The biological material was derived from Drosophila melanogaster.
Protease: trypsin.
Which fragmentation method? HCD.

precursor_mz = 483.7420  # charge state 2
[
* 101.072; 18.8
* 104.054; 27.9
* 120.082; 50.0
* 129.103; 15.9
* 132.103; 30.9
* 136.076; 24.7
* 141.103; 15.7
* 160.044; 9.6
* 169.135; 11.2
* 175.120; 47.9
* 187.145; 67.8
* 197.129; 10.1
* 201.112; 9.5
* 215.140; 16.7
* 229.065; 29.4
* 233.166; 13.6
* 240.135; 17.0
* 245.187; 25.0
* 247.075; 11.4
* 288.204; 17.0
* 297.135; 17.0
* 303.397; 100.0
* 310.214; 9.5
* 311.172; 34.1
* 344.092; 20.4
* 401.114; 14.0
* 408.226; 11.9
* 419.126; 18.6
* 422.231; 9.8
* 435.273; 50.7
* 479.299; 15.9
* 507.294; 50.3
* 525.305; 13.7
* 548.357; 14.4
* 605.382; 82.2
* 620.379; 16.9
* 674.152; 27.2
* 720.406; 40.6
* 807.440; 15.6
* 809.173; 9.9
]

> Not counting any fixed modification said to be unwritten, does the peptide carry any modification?
Yes, list formylation on the N-terminus.

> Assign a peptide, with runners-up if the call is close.
1. [+27.9949]-MSDGLFLR (probable, 90%)

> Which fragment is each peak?
175.120 (y1), 288.204 (y2), 435.273 (y3), 548.357 (y4), 605.382 (y5), 720.406 (y6), 807.440 (y7), 160.044 (b1), 247.075 (b2), 419.126 (b4), 229.065 (b2-H2O), 344.092 (b3-H2O), 401.114 (b4-H2O), 104.054 (immonium M), 120.082 (immonium F)

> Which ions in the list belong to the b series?
b1, b2 and b4.

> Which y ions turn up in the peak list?
y1, y2, y3, y4, y5, y6 and y7.

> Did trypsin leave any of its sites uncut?
No.